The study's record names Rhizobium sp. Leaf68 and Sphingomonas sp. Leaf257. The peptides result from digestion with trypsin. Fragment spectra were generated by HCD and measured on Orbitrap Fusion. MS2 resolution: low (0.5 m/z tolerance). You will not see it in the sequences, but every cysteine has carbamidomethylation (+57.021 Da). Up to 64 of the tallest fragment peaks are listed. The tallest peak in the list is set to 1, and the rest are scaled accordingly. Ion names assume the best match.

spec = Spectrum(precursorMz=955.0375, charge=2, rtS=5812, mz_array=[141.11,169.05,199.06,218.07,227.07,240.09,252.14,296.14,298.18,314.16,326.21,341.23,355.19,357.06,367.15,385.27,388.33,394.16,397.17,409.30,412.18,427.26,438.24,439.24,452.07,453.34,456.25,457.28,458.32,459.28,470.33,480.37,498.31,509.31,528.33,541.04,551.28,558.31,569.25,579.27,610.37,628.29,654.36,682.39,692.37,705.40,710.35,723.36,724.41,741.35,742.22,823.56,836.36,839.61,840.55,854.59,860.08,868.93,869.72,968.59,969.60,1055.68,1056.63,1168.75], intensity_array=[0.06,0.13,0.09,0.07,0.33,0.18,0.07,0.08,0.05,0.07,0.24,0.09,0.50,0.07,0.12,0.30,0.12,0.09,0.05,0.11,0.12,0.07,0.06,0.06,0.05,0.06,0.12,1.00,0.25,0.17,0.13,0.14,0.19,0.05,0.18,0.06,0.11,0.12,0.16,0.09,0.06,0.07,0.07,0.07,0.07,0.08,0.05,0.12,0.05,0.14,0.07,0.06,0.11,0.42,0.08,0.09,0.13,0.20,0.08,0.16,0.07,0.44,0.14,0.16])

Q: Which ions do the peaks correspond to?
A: 1055.68: y11, 839.61: y9, 868.93: y18++, 528.33: y11++, 459.28: y5, 968.59: y10, 1168.75: y12, 741.35: b8, 1056.63: y11 M+1, 558.31: y6, 388.33: y4, 412.18: b5, 723.36: b8-H2O, 394.16: b5-H2O, 341.23: b4, 854.59: b9, 840.55: y9 M+1, 969.60: y10 M+1, 218.07: y2, 654.36: y7-NH3, 314.16: y3-NH3, 742.22: b8 M+1, 252.14: b3-H2O, 628.29: b7, 610.37: b7-H2O, 724.41: b8-H2O M+1, 509.31: b6-H2O

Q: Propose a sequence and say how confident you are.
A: ATPAADTLLSEPAIVAGIAK (0.99)

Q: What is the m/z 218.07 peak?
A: The m/z 218.07 peak is y2, meaning the last 2 residues (AK), charge 1+.

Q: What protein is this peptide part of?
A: FdhF/YdeP family oxidoreductase (HKX05_07775, A0A7Y7QSN9, Sphingomonas sanguinis), residues 544 to 563 (shared; other genes: 4).